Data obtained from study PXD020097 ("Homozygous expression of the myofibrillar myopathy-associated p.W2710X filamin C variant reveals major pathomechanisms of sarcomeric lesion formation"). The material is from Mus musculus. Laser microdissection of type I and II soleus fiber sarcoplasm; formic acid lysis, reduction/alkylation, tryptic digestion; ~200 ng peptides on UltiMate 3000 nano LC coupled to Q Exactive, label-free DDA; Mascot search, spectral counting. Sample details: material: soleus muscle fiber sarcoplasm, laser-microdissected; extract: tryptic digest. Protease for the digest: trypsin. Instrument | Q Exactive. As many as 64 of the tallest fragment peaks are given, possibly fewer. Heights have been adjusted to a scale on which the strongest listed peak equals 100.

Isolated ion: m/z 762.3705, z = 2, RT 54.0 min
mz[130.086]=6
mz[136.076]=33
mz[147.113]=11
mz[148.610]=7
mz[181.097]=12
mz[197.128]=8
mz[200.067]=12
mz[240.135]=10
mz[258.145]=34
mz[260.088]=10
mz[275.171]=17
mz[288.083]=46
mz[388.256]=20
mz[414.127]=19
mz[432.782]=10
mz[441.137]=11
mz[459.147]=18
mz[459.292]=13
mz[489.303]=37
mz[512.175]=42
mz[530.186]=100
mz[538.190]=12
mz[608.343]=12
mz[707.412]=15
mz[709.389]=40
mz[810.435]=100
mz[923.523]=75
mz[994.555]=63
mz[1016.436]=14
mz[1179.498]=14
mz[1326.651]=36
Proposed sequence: [Carbamidomethyl]-DDGNAAITGYTIQK (confidence 55%) or DD[Carbamidomethyl]GNAAITGYTIQK (confidence 10%) or D[Carbamidomethyl]DGNAAITGYTIQK (confidence 10%)
The doubt is over which residue is modified.
Precursor neutral mass: 1522.726 Da
What each peak is (first sequence): y1-NH3 at 130.086; immonium Y at 136.076; y1 at 147.113; y2-NH3 at 258.145; a2 at 260.088; y2 at 275.171; b2 at 288.083; y3 at 388.256; b4-H2O at 441.137; b4 at 459.147; y4 at 489.303; b5-H2O at 512.175; b5 at 530.186; y6 at 709.389; y7 at 810.435; y8 at 923.523; y9 at 994.555